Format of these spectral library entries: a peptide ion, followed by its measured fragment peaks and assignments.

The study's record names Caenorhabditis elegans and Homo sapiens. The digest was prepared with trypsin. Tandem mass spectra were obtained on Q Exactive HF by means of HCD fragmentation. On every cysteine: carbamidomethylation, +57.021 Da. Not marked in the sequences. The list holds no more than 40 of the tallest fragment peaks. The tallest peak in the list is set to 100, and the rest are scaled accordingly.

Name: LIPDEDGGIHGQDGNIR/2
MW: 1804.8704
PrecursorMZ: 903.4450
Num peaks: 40
129.10 7
130.09 5
136.06 21
136.07 4
147.11 9
152.06 26
175.12 13 y1
199.18 31 a2
210.06 8
213.09 14 int. PD
227.18 6 b2
312.05 13
342.13 11 int. PDE
429.25 6
448.72 10 y8++
457.16 10 int. PDED
459.27 31 y4
562.28 21 y11++
571.20 7
574.30 5 y5
619.80 5 y12++
656.29 7
675.31 11 y13-H2O++
684.32 18 y13++
731.40 4
741.83 8 y14++
759.38 35 y7
781.35 17 y15-H2O++
790.36 100 y15++
821.35 10
896.43 36 y8
1066.53 6 y10
1121.44 5
1123.55 14 y11
1124.53 4
1238.57 7 y12
1367.59 5
1482.65 4 y14
1579.72 23 y15
1580.69 6
Estimated confidence: confident, 99%